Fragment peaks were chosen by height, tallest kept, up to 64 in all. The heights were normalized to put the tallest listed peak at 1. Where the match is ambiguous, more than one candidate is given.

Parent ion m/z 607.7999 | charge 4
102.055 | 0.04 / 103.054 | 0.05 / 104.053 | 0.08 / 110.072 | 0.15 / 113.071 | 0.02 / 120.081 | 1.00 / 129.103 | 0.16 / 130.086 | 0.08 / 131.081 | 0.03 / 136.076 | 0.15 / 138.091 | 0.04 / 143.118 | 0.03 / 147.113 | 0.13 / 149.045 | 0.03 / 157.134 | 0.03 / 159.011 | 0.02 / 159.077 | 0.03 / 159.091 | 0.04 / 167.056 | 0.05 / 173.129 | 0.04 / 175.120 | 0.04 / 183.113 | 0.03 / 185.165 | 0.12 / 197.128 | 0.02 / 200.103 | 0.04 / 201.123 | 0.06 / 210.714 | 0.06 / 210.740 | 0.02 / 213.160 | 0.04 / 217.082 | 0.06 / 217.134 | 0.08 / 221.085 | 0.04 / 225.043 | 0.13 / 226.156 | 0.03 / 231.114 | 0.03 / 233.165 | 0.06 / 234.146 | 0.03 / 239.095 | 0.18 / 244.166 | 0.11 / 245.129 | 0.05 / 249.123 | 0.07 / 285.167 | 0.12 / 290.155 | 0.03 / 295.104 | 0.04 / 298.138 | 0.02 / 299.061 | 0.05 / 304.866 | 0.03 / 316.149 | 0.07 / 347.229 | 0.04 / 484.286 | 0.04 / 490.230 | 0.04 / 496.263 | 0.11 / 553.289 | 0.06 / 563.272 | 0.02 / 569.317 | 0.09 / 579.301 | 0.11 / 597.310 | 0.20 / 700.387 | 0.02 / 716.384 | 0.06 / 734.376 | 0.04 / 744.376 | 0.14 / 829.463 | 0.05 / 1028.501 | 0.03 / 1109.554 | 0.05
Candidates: {"RGAPNTFIVTDMPFM[Oxidation]SYHLSK": "70%", "RGAPNTFIVTDM[Oxidation]PFMSYHLSK": "25%"}
Too few site-determining ions to place the modification firmly.
Source protein: 3-methyl-2-oxobutanoate hydroxymethyltransferase (panB, P52996)
Protein positions: 72-92
Organism: Bacillus subtilis
Neutral mass: 2427.170 Da
Fragment assignments for the first candidate: [(120.081, "imm(F)"), (597.310, "b6"), (129.103, "y1-H2O"), (110.072, "imm(H)"), (136.076, "imm(Y)"), (744.376, "b7"), (147.113, "y1"), (185.165, "int IV-CO"), (285.167, "b3"), (496.263, "b5"), (579.301, "b6-H2O"), (569.317, "a6"), (104.053, "imm(M)"), (130.086, "y1-NH3"), (217.134, "int PF-CO"), (249.123, "int TF"), (316.149, "int VTD"), (201.123, "int VT"), (716.384, "y6-H2O"), (217.082, "int TD"), (245.129, "int PF"), (213.160, "int IV"), (173.129, "int VT-CO"), (347.229, "y3"), (484.286, "y4"), (734.376, "y6"), (234.146, "y2"), (183.113, "int VT-H2O"), (231.114, "int TF-H2O"), (1028.501, "y8"), (290.155, "b6-H2O²⁺"), (298.138, "int VTD-H2O"), (563.272, "y9²⁺")]

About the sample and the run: Source organism: Bacillus subtilis subsp. subtilis str. 168. Sample details: strain: 168. The peptides result from digestion with trypsin. Run on Q Exactive.